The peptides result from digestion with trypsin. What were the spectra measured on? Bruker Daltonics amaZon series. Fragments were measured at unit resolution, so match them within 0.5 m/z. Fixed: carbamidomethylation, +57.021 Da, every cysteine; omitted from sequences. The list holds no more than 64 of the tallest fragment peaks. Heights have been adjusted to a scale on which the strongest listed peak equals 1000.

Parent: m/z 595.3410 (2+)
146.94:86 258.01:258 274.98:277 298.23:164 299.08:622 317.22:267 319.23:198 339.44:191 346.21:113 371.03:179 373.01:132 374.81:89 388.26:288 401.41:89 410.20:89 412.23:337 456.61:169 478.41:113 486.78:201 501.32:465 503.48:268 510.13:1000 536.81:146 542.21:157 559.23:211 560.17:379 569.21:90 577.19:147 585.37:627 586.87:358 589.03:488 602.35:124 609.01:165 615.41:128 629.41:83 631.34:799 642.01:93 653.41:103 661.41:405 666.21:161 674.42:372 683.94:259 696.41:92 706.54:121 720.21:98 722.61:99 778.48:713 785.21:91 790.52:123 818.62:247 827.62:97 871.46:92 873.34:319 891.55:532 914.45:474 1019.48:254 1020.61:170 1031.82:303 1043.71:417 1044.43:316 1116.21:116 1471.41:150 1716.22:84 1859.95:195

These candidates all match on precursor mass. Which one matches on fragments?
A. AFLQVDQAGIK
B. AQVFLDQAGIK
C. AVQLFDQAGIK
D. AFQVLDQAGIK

AVQLFDQAGIK, listed as C.

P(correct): 99%
Peak labels: 510.13 y9++ | 631.34 y6 | 778.48 y7 | 299.08 b3 | 891.55 y8 | 1043.71 b10 | 560.17 y10++ | 674.42 b6 | 412.23 b4 | 873.34 b8 | 388.26 y4 | 317.22 y3 | 1019.48 y9 | 559.23 b5 | 1020.61 y9 M+1 | 542.21 b5-NH3 | 146.94 y1